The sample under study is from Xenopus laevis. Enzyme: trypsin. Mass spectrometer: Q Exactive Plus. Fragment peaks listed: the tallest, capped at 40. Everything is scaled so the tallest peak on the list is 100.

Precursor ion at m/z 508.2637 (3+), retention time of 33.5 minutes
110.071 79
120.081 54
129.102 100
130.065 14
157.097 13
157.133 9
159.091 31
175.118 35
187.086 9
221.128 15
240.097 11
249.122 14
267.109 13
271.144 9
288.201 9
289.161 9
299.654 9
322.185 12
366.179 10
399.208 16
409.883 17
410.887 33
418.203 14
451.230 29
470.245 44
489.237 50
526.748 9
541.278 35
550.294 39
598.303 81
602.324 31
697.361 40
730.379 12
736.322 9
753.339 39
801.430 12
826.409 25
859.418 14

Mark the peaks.
VG-CO internal = 129.10, y6 = 598.30, imm(H) = 110.07, imm(F) = 120.08, y4 = 470.25, b6 = 697.36, b5 = 550.29, y5 = 541.28, y1 = 175.12, b4 = 451.23, b7 = 826.41, y3 = 399.21, VG internal = 157.10, HE internal = 267.11, b3 = 322.19, y6²⁺ = 299.65, y5²⁺ = 271.14, a2 = 157.13

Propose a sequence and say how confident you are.
1. AIHEVFEVGAASHR	confident, 99%

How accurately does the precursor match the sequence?
The m/z should be 508.2636 in theory, so the error is +0.3 ppm.